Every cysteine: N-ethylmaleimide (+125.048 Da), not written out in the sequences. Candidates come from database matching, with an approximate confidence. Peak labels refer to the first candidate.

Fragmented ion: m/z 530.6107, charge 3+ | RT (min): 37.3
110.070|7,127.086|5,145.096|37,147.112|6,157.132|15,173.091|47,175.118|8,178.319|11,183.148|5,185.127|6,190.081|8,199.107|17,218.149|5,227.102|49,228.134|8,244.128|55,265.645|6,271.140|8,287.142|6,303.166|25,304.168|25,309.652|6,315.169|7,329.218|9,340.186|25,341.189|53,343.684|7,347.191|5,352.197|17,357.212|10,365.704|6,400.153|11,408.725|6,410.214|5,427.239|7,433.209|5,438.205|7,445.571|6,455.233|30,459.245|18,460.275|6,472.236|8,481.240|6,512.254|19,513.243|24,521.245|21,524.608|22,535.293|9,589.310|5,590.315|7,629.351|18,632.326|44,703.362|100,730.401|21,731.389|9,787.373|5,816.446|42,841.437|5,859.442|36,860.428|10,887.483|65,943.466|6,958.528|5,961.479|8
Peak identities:
Imm-H: 110.070
a2: 127.086
y1: 175.118
a3: 228.134
y4++: 265.645
b6++: 309.652
int PIE: 340.186
y6++: 365.704
y11+++: 445.571
y3: 459.245
b9-H2O++: 472.236
b9++: 481.240
b5: 521.245
precursor-H2O+++: 524.608
y9++: 535.293
y10-H2O++: 590.315
y5: 629.351
y6: 730.401
b7: 731.389
y7-H2O: 841.437
y7: 859.442
b8: 860.428
b9-H2O: 943.466
b9: 961.479
Proposed peptides: {"GPTHQPIETVAHFR": "near certain"}
Modifications: none; Monoisotopic mass: 1588.8110 Da; Bonds covered: 9 of 13; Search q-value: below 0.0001; Neutral mass: 1588.810 Da; Cleavage: one end was not made by the enzyme; Residues whose order the peaks leave open: G1-T3, H4-Q5, H12-F13

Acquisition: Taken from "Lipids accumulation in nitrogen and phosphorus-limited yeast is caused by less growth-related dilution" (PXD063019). Species listed for the study: Yarrowia lipolytica and Rhodotorula toruloides. Protease: trypsin. Precursor fragmentation: HCD.